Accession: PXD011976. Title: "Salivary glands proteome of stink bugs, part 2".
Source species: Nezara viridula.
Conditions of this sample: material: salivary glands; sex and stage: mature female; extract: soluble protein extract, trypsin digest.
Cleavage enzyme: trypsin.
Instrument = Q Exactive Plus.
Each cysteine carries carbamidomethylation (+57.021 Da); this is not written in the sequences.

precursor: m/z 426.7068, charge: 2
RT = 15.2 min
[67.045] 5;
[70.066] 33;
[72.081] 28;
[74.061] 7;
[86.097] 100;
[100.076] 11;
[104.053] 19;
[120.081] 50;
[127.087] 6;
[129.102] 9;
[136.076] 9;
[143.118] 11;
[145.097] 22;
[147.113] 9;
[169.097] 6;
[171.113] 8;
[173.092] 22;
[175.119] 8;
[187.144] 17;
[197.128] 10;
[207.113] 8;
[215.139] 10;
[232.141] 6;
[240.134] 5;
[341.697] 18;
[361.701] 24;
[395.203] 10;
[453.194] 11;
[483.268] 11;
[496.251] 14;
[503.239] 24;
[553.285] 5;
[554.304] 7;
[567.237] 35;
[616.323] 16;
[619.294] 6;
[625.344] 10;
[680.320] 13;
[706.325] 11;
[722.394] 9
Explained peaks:
* 175.119 = y1
* 453.194 = y3
* 567.237 = y4
* 680.320 = y5
* 173.092 = b2
* 503.239 = y4-CH4SO
* 616.323 = y5-CH4SO
* 145.097 = a2
* 74.061 = T immonium
* 86.097 = L/I immonium
* 104.053 = M immonium
Best hit: ATINMM(ox)R
Reliability: 55%
Other candidates: ATINM(ox)MR (prob. 40%)
Protein match: Large ribosomal subunit protein uL30 (NEZAVI_LOCUS8532, A0A9P0HBI2)
Organism: Nezara viridula
Neutral mass: 851.399 Da
Probable second peptide in the scan: MPAAPNPR/2 at m/z 427.22, with y4 483.268, y5 554.304, y6 625.344, y7 722.394